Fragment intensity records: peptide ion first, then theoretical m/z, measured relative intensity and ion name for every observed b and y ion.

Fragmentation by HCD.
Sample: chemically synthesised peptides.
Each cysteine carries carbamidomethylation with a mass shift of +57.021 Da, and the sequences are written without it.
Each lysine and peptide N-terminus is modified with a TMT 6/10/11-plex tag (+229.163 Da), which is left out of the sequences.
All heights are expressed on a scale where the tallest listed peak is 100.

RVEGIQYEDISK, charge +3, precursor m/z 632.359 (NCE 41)
mz[463.308] = 100.00 y2; mz[456.777] = 72.02 b6 2+; mz[576.392] = 39.99 y3
mz[660.343] = 38.99 b9 2+; mz[376.276] = 35.01 y1; mz[691.419] = 33.01 y4
mz[336.206] = 32.01 b4 2+; mz[307.695] = 22.00 b3 2+; mz[671.404] = 18.99 b4
mz[784.488] = 18.01 b5; mz[820.461] = 17.00 y5; mz[912.546] = 17.00 b6
mz[392.748] = 15.00 b5 2+; mz[602.830] = 12.00 b8 2+; mz[614.382] = 12.00 b3
mz[538.309] = 11.00 b7 2+; mz[386.271] = 10.00 b1; mz[1319.679] = 10.00 b9
mz[983.525] = 9.00 y6; mz[193.639] = 8.00 b1 2+; mz[485.340] = 2.00 b2
mz[1075.610] = 2.00 b7; mz[1204.652] = 2.00 b8

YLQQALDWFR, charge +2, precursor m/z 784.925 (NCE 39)
mz[508.267] = 100.00 y3; mz[1061.583] = 50.98 b7; mz[393.234] = 42.99 b1
mz[175.119] = 37.01 y1; mz[506.318] = 27.00 b2; mz[634.376] = 25.00 b3
mz[762.435] = 23.00 b4; mz[833.472] = 20.00 b5; mz[1176.616] = 18.01 y9
mz[1063.532] = 9.00 y8; mz[807.415] = 8.00 y6; mz[322.187] = 7.00 y2
mz[935.473] = 7.00 y7; mz[946.556] = 7.00 b6; mz[623.294] = 6.00 y4
mz[736.378] = 4.00 y5; mz[1247.662] = 3.00 b8

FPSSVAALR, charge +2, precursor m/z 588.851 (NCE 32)
mz[800.462] = 100.00 y8; mz[377.239] = 41.99 b1; mz[889.498] = 27.00 b7
mz[175.119] = 18.99 y1; mz[818.461] = 17.00 b6; mz[1002.582] = 13.00 b8
mz[747.424] = 12.00 b5; mz[648.355] = 9.00 b4; mz[703.410] = 4.00 y7
mz[616.378] = 3.00 y6; mz[400.735] = 2.00 y8 2+; mz[288.203] = 1.00 y2
mz[359.240] = 1.00 y3; mz[430.277] = 1.00 y4; mz[474.291] = 1.00 b2
mz[529.346] = 1.00 y5; mz[561.323] = 1.00 b3

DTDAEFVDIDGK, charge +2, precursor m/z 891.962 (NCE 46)
mz[561.272] = 100.00 b3; mz[433.297] = 46.00 y2; mz[345.197] = 42.99 b1
mz[761.352] = 41.99 b5; mz[632.309] = 28.00 b4; mz[376.276] = 13.00 y1
mz[446.245] = 12.00 b2; mz[908.420] = 9.00 b6; mz[548.324] = 8.00 y3
mz[1122.515] = 8.00 b8; mz[661.408] = 6.00 y4; mz[776.435] = 3.00 y5
mz[875.504] = 2.00 y6; mz[1007.488] = 2.00 b7

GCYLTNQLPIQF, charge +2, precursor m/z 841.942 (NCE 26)
mz[1179.603] = 100.00 b8; mz[504.282] = 87.99 y4; mz[294.145] = 37.01 y2
mz[1066.519] = 29.00 b7; mz[723.370] = 15.00 b4; mz[824.417] = 10.00 b5
mz[1389.740] = 9.00 b10; mz[617.366] = 8.00 y5; mz[938.460] = 8.00 b6
mz[610.286] = 3.00 b3; mz[447.222] = 2.00 b2

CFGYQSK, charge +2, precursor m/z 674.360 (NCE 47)
mz[390.201] = 100.00 b1; mz[594.291] = 56.98 b3; mz[376.276] = 52.00 y1
mz[463.308] = 42.99 y2; mz[537.269] = 26.00 b2; mz[591.366] = 26.00 y3
mz[757.354] = 21.00 b4; mz[885.413] = 13.00 b5; mz[958.520] = 9.00 y6

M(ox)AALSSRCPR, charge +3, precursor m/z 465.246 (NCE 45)
mz[175.119] = 100.00 y1; mz[272.172] = 49.44 y2; mz[509.267] = 37.35 y9 2+
mz[432.202] = 35.16 y3; mz[448.243] = 26.37 b2; mz[473.748] = 18.68 y8 2+
mz[338.171] = 17.58 y5 2+; mz[377.206] = 16.48 b1; mz[588.303] = 12.08 y4
mz[519.280] = 10.99 b3; mz[294.655] = 8.79 y4 2+; mz[381.687] = 7.69 y6 2+
mz[675.336] = 5.49 y5

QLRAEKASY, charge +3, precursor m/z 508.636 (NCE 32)
mz[182.081] = 100.00 y1; mz[697.408] = 100.00 y4; mz[269.113] = 92.29 y2
mz[583.840] = 71.78 y8 2+; mz[358.229] = 69.24 b1; mz[897.488] = 69.24 y6
mz[471.313] = 53.86 b2; mz[414.250] = 51.27 b5 2+; mz[314.211] = 48.71 b3 2+
mz[826.451] = 46.14 y5; mz[827.494] = 25.63 b5; mz[592.879] = 15.38 b6 2+

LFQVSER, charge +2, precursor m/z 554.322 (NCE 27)
mz[175.119] = 100.00 y1; mz[343.254] = 36.01 b1; mz[933.524] = 20.00 b6
mz[618.381] = 18.01 b3; mz[765.389] = 18.01 y6; mz[717.450] = 17.00 b4
mz[490.323] = 12.00 b2; mz[804.482] = 10.00 b5; mz[304.162] = 5.00 y2
mz[391.194] = 3.00 y3; mz[490.262] = 3.00 y4

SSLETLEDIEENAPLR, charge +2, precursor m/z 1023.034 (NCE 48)
mz[175.119] = 100.00 y1; mz[404.234] = 98.93 b2; mz[646.361] = 81.74 b4
mz[317.202] = 75.29 b1; mz[517.318] = 49.46 b3; mz[747.409] = 49.46 b5
mz[385.256] = 45.17 y3; mz[1104.562] = 37.65 b8; mz[570.336] = 33.33 y5
mz[941.505] = 33.33 y8; mz[456.293] = 32.25 y4; mz[699.378] = 20.43 y6
mz[860.493] = 12.90 b6; mz[1056.532] = 7.53 y9; mz[288.203] = 6.45 y2
mz[828.421] = 6.45 y7; mz[989.535] = 6.45 b7; mz[1185.575] = 3.23 y10

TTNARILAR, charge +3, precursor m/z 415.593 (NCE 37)
mz[175.119] = 100.00 y1; mz[472.324] = 33.01 y4; mz[546.308] = 29.00 b3
mz[359.240] = 25.00 y3; mz[432.266] = 22.00 b2; mz[387.227] = 20.00 b5 2+
mz[246.156] = 16.00 y2; mz[331.218] = 14.00 b1; mz[500.311] = 14.00 b7 2+
mz[617.346] = 14.00 b4; mz[535.830] = 7.00 b8 2+; mz[443.769] = 6.00 b6 2+

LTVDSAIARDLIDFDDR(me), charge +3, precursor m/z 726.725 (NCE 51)
mz[189.135] = 100.00 y1; mz[304.162] = 87.01 y2; mz[658.397] = 38.99 b4
mz[343.254] = 26.00 b1; mz[745.429] = 26.00 b5; mz[444.302] = 25.00 b2
mz[566.257] = 16.00 y4; mz[816.466] = 13.00 b6; mz[543.370] = 11.00 b3
mz[636.361] = 4.00 b10 2+; mz[681.284] = 4.00 y5; mz[907.452] = 4.00 y7
mz[794.368] = 3.00 y6; mz[929.551] = 3.00 b7